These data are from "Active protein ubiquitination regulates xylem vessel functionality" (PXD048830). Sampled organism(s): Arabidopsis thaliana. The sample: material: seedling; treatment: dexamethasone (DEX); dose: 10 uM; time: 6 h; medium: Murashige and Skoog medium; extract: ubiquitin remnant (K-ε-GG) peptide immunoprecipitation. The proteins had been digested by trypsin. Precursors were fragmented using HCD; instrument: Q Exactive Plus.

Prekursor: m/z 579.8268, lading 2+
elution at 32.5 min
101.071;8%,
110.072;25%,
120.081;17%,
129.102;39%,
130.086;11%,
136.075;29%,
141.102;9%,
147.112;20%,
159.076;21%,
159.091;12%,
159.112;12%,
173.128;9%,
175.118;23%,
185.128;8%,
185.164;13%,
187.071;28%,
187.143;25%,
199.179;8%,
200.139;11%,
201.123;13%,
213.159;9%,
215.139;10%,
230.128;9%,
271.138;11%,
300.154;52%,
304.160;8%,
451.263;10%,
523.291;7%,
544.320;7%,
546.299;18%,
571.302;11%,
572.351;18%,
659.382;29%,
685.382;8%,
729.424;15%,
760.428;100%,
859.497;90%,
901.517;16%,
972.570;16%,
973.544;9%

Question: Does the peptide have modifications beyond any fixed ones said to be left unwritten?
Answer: Yes (a diglycine remnant of ubiquitin on K7).

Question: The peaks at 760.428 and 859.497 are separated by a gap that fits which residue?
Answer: Difference 99.069, in line with valine (V) (residue mass 99.068).

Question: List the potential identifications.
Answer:
  DAIVTLK(gg)ER (0.99)

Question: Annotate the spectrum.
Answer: 159.076: a2; 173.128: internal VT-CO; 175.118: y1; 185.128: internal AI; 185.164: internal IV-CO; 187.071: b2; 187.143: internal TL-CO; 201.123: internal VT; 213.159: internal IV; 215.139: internal TL; 300.154: b3; 304.160: y2; 546.299: y3; 659.382: y4; 760.428: y5; 859.497: y6

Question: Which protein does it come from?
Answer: Histone H1.1 (At1g06760, P26568), residues 71 to 79 (not unique: other genes encoding it, 5).

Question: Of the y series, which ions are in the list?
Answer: y1, y2, y3, y4, y5 and y6.